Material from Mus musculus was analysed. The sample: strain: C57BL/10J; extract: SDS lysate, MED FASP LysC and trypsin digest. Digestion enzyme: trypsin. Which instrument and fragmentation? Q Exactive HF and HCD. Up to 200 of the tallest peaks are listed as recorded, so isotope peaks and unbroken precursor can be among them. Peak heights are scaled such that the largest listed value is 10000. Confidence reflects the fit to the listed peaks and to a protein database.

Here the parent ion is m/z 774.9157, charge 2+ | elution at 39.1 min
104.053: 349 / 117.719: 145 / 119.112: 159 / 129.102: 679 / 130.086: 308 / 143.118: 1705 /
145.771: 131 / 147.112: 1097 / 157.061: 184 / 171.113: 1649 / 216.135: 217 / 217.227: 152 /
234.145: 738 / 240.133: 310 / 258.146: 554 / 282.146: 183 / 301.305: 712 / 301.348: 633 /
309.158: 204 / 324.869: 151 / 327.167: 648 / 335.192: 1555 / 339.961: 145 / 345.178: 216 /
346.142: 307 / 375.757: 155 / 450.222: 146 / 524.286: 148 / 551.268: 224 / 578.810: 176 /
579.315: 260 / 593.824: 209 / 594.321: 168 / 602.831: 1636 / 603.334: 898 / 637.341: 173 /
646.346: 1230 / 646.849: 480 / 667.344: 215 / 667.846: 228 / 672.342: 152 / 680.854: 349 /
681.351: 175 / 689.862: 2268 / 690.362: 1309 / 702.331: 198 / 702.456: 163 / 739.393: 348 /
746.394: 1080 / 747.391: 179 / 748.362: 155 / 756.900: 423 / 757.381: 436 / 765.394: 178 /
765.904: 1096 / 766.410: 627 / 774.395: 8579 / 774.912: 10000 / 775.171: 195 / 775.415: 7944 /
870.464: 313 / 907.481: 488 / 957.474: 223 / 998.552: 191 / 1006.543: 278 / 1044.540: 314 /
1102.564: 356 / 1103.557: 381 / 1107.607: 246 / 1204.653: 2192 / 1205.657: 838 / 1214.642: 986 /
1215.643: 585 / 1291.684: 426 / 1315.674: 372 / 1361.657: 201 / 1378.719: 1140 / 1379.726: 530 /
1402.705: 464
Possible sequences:
  AVSSPTVSRLTDTSK	99%
Modifications: none | Chemical formula: C64H113N19O25 | Precursor mass error: +0.9 ppm | Share of listed intensity explained: 72% | Backbone bonds with an ion: 12 of 14 | Source protein: Tubulin polymerization-promoting protein (Tppp, Q7TQD2) | Protein positions: 156-170 | Neutral mass: 1547.817 Da | Order taken from the database: S8-L10
Peak labels: 147.11 = y1, 234.15 = y2, 335.19 = y3, 450.22 = y4, 551.27 = y5, 907.48 = y8, 1006.54 = y9, 1107.61 = y10, 1204.65 = y11, 602.83 = y11++, 1291.68 = y12, 646.35 = y12++, 1378.72 = y13, 689.86 = y13++, 739.39 = y14++, 171.11 = b2, 258.15 = b3, 345.18 = b4, 998.55 = b10, 1214.64 = b12, 1315.67 = b13, 1402.71 = b14, 129.10 = y1-H2O, 130.09 = y1-NH3, 216.14 = y2-H2O, 593.82 = y11-H2O++, 637.34 = y12-H2O++, 680.85 = y13-H2O++, 240.13 = b3-H2O, 327.17 = b4-H2O, 143.12 = a2, 765.90 = precursor-H2O++, 774.91 = precursor++, 594.32 = y11-H2O++ iso1, 603.33 = y11++ iso1, 646.85 = y12++ iso1, 681.35 = y13-H2O++ iso1, 690.36 = y13++ iso1, 766.41 = precursor-H2O++ iso1, 775.42 = precursor++ iso1, 1205.66 = y11 iso1, 1215.64 = b12 iso1, 1379.73 = y13 iso1